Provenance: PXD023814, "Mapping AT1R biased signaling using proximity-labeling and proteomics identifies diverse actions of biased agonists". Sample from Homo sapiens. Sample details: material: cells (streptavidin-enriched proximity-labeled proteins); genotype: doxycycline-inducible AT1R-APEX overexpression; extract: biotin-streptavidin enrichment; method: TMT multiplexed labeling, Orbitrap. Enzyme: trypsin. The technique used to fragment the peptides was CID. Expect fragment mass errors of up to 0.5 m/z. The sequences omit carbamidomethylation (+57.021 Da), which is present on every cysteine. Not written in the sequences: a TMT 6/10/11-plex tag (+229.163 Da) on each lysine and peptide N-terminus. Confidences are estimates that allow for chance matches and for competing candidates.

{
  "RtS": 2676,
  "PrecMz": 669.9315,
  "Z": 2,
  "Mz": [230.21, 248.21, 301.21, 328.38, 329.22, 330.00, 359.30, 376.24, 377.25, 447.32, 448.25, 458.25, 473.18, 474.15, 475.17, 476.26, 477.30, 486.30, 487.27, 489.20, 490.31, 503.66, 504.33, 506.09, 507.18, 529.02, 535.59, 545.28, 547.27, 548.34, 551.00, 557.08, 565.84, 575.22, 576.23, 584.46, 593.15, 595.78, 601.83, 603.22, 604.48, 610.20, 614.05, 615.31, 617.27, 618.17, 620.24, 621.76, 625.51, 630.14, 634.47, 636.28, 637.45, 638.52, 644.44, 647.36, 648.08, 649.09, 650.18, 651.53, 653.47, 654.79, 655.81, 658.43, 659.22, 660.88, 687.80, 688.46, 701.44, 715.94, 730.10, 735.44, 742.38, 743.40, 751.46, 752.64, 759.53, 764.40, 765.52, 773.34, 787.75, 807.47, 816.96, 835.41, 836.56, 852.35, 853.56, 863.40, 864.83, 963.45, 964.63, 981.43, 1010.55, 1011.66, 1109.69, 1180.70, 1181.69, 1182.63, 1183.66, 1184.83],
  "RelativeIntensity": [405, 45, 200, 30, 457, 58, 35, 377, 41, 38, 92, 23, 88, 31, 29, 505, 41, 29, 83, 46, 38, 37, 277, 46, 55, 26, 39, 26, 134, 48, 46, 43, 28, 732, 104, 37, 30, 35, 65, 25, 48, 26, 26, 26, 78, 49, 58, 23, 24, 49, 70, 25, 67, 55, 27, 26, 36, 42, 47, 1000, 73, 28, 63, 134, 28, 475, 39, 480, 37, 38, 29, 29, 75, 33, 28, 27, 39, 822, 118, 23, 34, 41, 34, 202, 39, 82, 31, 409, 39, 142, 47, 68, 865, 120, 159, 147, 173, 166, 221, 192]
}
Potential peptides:
1. VFVIFQK, probability 0.99
Monoisotopic mass: 1337.8477 Da; Share of listed intensity explained: 64%; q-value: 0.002; Measured neutral mass: 1337.848 Da; Specificity: one end was not made by the enzyme; Order not shown by the fragments: none
Fragment matches: 376.24 y1+ | 504.33 y2+ | 651.53 y3+ | 764.40 y4+ | 863.40 y5+ | 1010.55 y6+ | 329.22 b1+ | 476.26 b2+ | 575.22 b3+ | 688.46 b4+ | 835.41 b5+ | 963.45 b6+ | 486.30 y2-H2O+ | 487.27 y2-NH3+ | 458.25 b2-H2O+ | 301.21 a1+ | 448.25 a2+ | 547.27 a3+ | 660.88 p-H2O++ | 377.25 y1+ isotope | 477.30 b2+ isotope | 576.23 b3+ isotope | 765.52 y4+ isotope | 836.56 b5+ isotope | 964.63 b6+ isotope | 1011.66 y6+ isotope